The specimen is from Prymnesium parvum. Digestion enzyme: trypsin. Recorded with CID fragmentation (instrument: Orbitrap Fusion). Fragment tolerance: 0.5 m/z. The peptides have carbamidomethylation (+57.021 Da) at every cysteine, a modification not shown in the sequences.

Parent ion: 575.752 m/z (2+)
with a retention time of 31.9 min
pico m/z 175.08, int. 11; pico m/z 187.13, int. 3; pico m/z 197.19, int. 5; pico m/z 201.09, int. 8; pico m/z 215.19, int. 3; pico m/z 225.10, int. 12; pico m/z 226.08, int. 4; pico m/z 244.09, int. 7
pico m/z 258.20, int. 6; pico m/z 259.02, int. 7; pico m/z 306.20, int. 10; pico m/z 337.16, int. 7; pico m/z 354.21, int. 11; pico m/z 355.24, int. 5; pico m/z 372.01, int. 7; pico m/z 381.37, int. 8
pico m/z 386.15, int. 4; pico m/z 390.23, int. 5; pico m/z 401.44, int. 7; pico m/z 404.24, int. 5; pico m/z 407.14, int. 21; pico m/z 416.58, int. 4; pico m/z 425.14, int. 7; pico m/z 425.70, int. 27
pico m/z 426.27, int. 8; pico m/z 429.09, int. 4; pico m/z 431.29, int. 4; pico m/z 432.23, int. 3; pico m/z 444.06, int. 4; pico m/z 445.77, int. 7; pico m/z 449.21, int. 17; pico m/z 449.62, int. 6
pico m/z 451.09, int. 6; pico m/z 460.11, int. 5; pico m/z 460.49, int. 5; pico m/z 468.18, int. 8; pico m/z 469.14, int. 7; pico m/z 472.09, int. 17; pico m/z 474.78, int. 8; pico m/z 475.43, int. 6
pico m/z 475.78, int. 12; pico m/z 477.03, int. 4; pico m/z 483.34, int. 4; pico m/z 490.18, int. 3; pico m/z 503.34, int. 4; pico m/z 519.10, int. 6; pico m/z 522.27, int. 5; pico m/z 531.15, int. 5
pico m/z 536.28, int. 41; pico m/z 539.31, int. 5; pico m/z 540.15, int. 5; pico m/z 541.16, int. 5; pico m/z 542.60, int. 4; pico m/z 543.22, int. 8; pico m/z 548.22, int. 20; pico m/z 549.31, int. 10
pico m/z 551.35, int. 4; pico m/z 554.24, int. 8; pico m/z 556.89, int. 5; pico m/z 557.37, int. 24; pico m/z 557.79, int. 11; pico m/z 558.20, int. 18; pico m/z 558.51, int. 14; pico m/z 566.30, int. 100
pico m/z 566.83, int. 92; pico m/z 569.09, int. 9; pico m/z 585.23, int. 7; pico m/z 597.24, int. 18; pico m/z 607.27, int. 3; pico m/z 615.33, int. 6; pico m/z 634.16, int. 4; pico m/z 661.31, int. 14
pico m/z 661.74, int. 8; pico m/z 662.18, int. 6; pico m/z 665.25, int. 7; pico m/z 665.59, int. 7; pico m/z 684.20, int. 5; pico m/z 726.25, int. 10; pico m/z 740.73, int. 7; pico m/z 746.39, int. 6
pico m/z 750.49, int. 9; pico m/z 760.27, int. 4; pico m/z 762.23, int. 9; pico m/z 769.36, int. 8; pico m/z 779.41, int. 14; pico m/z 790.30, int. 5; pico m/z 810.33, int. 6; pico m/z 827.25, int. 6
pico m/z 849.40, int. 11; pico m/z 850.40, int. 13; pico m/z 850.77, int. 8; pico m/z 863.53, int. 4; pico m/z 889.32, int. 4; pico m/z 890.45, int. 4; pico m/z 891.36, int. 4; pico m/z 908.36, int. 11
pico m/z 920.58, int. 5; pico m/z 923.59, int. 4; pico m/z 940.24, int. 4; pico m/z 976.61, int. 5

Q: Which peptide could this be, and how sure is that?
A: ELENEETMR (secure, 99%)

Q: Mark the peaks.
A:
mz,ion
175.08,y1
215.19,a2
225.10,b2-H2O
306.20,y2
354.21,b3-H2O
381.37,y6-H2O++
407.14,y3
468.18,b4-H2O
536.28,y4
566.30,parent-H2O++
597.24,b5-H2O
615.33,b5
665.25,y5
726.25,b6-H2O
779.41,y6
890.45,y7-H2O
908.36,y7